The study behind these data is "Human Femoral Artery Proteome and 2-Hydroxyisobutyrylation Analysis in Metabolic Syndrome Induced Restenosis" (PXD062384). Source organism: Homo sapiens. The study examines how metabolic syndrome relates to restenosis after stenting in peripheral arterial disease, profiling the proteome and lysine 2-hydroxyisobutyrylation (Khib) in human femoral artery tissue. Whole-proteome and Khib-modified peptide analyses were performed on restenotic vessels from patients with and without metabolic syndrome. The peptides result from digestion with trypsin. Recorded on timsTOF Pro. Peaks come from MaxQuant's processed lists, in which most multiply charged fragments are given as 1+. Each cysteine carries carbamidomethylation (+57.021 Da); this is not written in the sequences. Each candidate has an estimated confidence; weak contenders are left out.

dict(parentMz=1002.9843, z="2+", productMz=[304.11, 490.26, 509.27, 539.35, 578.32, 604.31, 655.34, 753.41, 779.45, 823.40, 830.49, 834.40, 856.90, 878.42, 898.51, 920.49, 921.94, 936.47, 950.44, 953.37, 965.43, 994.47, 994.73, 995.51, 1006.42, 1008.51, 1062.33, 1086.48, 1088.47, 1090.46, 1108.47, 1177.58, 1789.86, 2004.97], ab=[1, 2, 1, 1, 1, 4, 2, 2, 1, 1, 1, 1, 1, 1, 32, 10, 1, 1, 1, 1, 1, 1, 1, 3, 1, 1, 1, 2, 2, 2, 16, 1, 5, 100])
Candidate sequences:
  KSPLIESTANMDNNQSQK (prob. 0.60)
Ions assigned: 490.26 (y4), 539.35 (b5), 604.31 (y5), 856.90 (b16-H2O^2), 994.47 (precursor-NH3^2), 1789.86 (y16), 2004.97 (precursor)